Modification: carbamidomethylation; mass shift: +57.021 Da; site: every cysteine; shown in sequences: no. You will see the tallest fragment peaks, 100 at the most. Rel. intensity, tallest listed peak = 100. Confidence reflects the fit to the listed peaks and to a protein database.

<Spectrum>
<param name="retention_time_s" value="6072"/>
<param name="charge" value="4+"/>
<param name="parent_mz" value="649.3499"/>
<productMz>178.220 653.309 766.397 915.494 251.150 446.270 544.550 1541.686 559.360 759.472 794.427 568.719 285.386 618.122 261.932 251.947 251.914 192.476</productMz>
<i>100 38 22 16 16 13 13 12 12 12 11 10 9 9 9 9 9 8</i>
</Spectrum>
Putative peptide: HLVMGDIPAAVNAFQEAASLLGK(gg)K (confidence 85%)
Modifications: a diglycine remnant of ubiquitin on K23
Calculated mass: 2593.3686 Da
Precursor error: +0.7 ppm
Protein match: Nuclear autoantigenic sperm protein (NASP, P49321)
Protein's organism: Homo sapiens
Precursor neutral mass: 2593.370 Da
Residues the ladder does not order: H1-L2, V3-D6, P8-A18, S19-L20, G22-K24
Explained peaks: 251.150 = b2+ | 446.270 = y3+ | 559.360 = y4+ | 653.309 = b6+ | 759.472 = y6+ | 766.397 = b7+

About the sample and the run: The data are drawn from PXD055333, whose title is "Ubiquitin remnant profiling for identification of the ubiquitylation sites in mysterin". The sample was prepared from Homo sapiens. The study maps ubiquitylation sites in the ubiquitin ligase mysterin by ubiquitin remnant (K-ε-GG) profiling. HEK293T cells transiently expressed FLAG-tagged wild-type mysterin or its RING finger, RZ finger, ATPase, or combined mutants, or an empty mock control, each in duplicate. Experimental condition: strain: HEK293T; material: cells; genotype: mysterin wild type overexpression; extract: K-ε-GG ubiquitin remnant peptide enrichment. Protein digestion was performed with trypsin. Acquired on Orbitrap Fusion Lumos with HCD.